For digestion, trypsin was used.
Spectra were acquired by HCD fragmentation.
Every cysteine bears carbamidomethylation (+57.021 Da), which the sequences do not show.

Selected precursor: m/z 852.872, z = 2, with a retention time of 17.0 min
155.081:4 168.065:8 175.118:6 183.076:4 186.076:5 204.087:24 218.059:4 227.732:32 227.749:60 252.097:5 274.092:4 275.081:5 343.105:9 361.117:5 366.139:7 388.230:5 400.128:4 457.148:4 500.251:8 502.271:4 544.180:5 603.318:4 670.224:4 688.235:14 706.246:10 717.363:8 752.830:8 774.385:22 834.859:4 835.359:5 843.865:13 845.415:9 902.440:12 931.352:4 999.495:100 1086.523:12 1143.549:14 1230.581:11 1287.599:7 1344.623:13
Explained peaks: 175.118: y(1); 388.230: y(4); 502.271: y(5); 603.318: y(6); 717.363: y(8); 774.385: y(9); 845.415: y(10); 902.440: y(11); 999.495: y(12); 500.251: y(12)²⁺; 1086.523: y(13); 1143.549: y(14); 1230.581: y(15); 1287.599: y(16); 1344.623: y(17); 752.830: y(18)²⁺; 361.117: b(3); 706.246: b(8); 931.352: b(11); 183.076: b(2)-H2O; 343.105: b(3)-H2O; 400.128: b(4)-H2O; 457.148: b(5)-H2O; 544.180: b(6)-H2O; 688.235: b(8)-H2O; 843.865: precursor-H2O²⁺; 155.081: int. PG; 218.059: int. CG; 275.081: int. CGG
Suggested sequence: EACGGSGSPGAGGGTNGGVR
Estimated probability: 99%
Other possibilities: -
Elemental formula: C64H105N25O28S
Calculated mass: 1703.7282 Da
Bonds covered: 15 of 19
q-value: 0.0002
Neutral mass: 1703.729 Da
Order not fixed by the main ion series: E1-A2, G17-V19